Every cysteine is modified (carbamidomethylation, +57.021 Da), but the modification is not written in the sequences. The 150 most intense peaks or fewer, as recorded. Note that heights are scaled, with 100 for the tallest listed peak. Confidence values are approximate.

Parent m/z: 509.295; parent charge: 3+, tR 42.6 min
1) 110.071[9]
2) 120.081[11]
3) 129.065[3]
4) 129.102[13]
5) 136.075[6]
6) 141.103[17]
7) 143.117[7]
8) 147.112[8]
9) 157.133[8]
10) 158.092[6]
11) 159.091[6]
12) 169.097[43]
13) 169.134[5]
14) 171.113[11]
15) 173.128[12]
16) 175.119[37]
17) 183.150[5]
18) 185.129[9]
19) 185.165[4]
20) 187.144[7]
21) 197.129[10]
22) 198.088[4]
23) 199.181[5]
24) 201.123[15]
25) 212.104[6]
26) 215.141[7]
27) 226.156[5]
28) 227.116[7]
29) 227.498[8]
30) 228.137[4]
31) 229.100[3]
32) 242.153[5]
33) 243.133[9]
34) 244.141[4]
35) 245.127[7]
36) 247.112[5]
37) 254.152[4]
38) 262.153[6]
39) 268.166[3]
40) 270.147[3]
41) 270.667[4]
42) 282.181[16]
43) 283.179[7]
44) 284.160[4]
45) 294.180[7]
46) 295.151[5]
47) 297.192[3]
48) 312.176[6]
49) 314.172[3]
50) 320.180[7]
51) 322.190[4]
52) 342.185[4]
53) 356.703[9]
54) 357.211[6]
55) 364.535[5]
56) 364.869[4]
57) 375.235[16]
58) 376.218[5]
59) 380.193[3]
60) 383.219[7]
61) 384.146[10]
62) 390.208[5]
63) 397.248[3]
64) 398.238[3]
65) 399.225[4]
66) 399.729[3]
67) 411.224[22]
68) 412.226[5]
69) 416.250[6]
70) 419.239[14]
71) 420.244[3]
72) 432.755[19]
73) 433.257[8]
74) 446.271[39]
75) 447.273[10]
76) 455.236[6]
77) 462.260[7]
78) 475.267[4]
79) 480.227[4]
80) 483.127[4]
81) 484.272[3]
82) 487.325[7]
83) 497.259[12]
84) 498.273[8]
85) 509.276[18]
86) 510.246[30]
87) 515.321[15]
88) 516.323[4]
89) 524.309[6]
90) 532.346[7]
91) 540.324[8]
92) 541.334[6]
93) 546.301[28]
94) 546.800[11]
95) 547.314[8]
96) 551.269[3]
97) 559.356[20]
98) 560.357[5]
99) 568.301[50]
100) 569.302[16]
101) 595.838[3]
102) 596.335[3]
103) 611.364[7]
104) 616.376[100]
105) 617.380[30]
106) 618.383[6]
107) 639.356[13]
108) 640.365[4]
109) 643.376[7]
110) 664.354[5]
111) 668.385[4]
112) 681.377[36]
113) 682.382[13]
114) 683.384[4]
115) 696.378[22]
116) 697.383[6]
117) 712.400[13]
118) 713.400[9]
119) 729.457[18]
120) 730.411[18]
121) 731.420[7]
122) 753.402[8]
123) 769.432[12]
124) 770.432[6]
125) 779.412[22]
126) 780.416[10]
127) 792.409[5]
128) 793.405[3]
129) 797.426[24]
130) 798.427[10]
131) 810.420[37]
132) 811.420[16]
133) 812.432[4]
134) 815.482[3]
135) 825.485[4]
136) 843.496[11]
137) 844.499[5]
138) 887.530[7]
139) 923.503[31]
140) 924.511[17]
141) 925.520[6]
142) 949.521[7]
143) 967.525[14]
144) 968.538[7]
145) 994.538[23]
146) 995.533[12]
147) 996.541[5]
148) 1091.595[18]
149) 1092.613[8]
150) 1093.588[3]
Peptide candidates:
- SRPGGLAGTLGLALSR - 99%
PTMs: none
Explained intensity: 32%
Bonds covered: 11 of 15
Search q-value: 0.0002
From protein: Sad1 and UNC84 domain containing 1 (SUN1, A0AAA9TPL0)
Order not fixed by the main ion series: S1-R2, P3-G5, L6-A7
Annotation: 175.119 [y1] | 262.153 [y2] | 375.235 [y3] | 446.271 [y4] | 559.356 [y5] | 616.376 [y6] | 729.457 [y7] | 887.530 [y9] | 244.141 [b2] | 455.236 [b5] | 639.356 [b7] | 320.180 [b7++] | 696.378 [b8] | 797.426 [b9] | 967.525 [b11] | 484.272 [b11++] | 158.092 [y1-NH3] | 245.127 [y2-NH3] | 227.116 [b2-NH3] | 779.412 [b9-H2O] | 390.208 [b9-H2O++] | 949.521 [b11-H2O] | 475.267 [b11-H2O++] | 611.364 [a7] | 668.385 [a8] | 769.432 [a9] | 212.104 [int(PGG)] | 447.273 [y4 M+1] | 560.357 [y5 M+1] | 617.380 [y6 M+1] | 618.383 [y6 M+2] | 640.365 [b7 M+1] | 697.383 [b8 M+1] | 770.432 [a9 M+1] | 780.416 [b9-H2O M+1] | 798.427 [b9 M+1]

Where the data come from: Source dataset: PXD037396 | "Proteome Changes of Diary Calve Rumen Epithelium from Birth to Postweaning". The sample originates from Bos taurus. Conditions of this sample: strain: Holstein; material: rumen epithelium. Protein digestion was performed with trypsin. For these measurements the instrument was Q Exactive HF and fragmentation was done by HCD.